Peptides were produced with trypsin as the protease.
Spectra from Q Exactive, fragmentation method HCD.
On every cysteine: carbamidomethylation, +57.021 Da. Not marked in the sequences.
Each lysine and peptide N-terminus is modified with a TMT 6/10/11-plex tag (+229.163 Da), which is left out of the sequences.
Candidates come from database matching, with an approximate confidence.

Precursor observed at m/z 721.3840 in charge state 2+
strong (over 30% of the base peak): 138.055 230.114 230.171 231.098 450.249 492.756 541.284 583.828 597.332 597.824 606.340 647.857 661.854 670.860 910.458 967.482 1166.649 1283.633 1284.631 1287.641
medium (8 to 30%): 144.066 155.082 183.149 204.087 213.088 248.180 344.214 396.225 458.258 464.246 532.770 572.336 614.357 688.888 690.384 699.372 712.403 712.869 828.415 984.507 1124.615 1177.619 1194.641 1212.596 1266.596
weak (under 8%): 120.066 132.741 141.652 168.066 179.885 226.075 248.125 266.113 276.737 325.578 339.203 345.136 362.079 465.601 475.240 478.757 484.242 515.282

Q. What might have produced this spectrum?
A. NNRPSEGPLQT - 0.99

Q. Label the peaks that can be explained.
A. 120.066: y1, 155.082: int. GP, 230.114: y2-H2O, 230.171: whole tag, 231.098: y2-NH3, 248.125: y2, 339.203: int. PLQ, 344.214: b1, 396.225: int. GPLQ, 458.258: b2, 464.246: b6++, 484.242: b7-NH3++, 492.756: b7++, 515.282: y5, 532.770: b8-NH3++, 541.284: b8++, 597.332: b3-NH3, 597.824: b9++, 614.357: b3, 661.854: b10++, 712.869: prec-NH3++, 828.415: y8, 910.458: b6-NH3, 967.482: b7-NH3, 984.507: b7, 1166.649: a9, 1177.619: b9-NH3, 1194.641: b9

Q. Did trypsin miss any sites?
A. Zero.

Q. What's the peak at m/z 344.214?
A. m/z 344.214 is assigned as b1, that is, the first residue (N), charge 1+.